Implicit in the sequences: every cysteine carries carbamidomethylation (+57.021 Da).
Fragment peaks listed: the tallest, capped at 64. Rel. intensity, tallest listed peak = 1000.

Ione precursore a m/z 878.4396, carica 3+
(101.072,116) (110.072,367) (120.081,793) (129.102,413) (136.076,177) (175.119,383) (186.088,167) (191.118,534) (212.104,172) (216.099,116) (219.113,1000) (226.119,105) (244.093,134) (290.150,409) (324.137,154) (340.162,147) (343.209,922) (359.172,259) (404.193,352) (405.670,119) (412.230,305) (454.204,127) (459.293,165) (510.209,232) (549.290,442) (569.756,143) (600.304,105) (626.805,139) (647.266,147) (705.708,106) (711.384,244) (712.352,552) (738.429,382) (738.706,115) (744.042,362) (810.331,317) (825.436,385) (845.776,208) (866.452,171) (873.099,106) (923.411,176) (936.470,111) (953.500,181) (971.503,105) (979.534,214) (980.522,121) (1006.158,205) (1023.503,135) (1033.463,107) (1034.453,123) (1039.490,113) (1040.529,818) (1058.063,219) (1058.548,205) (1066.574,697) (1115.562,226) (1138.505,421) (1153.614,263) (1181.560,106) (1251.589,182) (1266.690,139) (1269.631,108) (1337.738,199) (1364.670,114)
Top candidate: FAANPNQNKNVALLSQLYHS(+79.97)PAR - 99%
PTMs: phosphorylation on S20 | Formula: C113H178N35O36P | Precursor mass error: +2.2 ppm | Protein: ELAV-like protein 1 (ELAVL1, Q15717) | Protein positions: 183-205 | Protein's organism: Homo sapiens | Neutral mass: 2632.297 Da | Order not fixed by the main ion series: F1-A2, P5-A12, S15-Q16, P21-A22
What each peak is: Imm-Q 101.072, Imm-H 110.072, Imm-F 120.081, Imm-Y 136.076, y1 175.119, int. AN 186.088, a2 191.118, int. NP 212.104, int. SQ 216.099, b2 219.113, b3 290.150, y5^2 324.137, int. PNQ 340.162, y3 343.209, b4 404.193, y6^2 405.670, y4-H3PO4 412.230, int. NPNQ 454.204, y4 510.209, y5-H3PO4 549.290, y9^2 569.756, b12-NH3^2 626.805, y5 647.266, y6-H3PO4 712.352, y6 810.331, y7-H3PO4 825.436, parent-H3PO4^3 845.776, y7 923.411, y8-H3PO4 953.500, y8-H2O 1033.463, y8-NH3 1034.453, y9-H3PO4 1040.529, y19-H3PO4^2 1066.574, y19^2 1115.562, y9 1138.505, y10-H3PO4 1153.614, b11-NH3 1181.560, y10 1251.589, y11-H3PO4 1266.690, b12 1269.631, y12-H3PO4 1337.738, y11 1364.670

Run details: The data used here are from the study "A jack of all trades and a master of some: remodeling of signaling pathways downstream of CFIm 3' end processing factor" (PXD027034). Sample source (organism): Homo sapiens. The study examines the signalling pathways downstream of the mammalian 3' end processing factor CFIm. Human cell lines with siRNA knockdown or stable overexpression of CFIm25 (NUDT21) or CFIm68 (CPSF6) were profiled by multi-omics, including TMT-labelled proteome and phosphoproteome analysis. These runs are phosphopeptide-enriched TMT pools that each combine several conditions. The sample: material: cultured cells (cell line). The experiment used Q Exactive HF as its mass spectrometer.